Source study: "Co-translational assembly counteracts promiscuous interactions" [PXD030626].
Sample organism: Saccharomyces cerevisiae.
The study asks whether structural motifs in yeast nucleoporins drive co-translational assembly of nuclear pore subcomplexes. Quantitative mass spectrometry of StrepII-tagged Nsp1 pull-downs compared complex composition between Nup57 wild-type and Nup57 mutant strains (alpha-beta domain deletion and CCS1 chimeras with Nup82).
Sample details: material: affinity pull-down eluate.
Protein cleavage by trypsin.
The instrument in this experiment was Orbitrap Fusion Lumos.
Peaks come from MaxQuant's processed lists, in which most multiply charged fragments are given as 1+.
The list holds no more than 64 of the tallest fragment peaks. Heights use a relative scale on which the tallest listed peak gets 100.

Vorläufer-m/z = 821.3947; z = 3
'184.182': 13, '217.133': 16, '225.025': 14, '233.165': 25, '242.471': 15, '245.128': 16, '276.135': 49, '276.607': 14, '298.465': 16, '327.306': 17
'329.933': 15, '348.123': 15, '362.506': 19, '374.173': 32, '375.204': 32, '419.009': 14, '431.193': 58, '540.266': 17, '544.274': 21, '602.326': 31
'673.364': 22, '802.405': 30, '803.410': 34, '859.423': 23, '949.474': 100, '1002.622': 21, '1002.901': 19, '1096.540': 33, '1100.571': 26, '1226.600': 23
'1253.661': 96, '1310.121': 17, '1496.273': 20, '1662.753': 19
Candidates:
1) LFNLFSPAEAM[+15.9949]EFFEANEIAR	90%
Mods: oxidation on M11 | Calculated mass: 2461.1624 Da | Precursor mass error: -0.1 ppm | Bond coverage: 6 of 20 | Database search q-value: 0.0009 | Protein's organism: Saccharomyces cerevisiae | Measured neutral mass: 2461.162 Da
Peak identities:
a2	233.165
int(EAM[+15.9949])	348.123
b3	375.204
y9-NH3 2+	540.266
y5	602.326
y6	673.364
y7	802.405
y8	949.474
y9	1096.540